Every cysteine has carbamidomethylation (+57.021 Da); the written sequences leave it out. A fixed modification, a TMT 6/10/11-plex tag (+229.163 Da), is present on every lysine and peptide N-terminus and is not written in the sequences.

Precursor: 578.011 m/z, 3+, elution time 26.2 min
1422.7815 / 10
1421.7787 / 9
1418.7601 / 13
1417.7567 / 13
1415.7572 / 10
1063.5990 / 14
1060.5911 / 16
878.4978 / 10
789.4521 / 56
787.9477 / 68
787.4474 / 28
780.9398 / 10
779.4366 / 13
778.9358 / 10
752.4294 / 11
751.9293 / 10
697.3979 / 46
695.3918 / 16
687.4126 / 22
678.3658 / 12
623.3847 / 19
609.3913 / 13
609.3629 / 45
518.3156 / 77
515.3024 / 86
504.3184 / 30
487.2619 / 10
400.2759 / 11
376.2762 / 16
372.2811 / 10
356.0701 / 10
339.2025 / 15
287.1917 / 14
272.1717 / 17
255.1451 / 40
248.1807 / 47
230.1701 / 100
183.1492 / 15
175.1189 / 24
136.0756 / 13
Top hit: GLDYKPIQSPR - 99%
Modifications: only the fixed ones
Molecular formula: C73[13C]8H132N18[15N]2O21
Taxon: Rattus norvegicus
Order not shown by the fragments: P6-I7
Peak identities:
230.1701 → whole tag
515.3024 → b3
518.3156 → b5^2+
697.3979 → y6
609.3629 → y8^2+
255.1451 → y2-NH3
175.1189 → y1
687.4126 → b8^2+
623.3847 → b7^2+
272.1717 → y2
339.2025 → int(PIQ)
287.1917 → b1
136.0756 → imm Y
678.3658 → b4
400.2759 → b2
487.2619 → y4
372.2811 → a2

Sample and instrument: The sample derives from Rattus norvegicus. Sample details: material: whole brain. Protease used: trypsin. The instrument in this experiment was Orbitrap Fusion; ions were fragmented by HCD.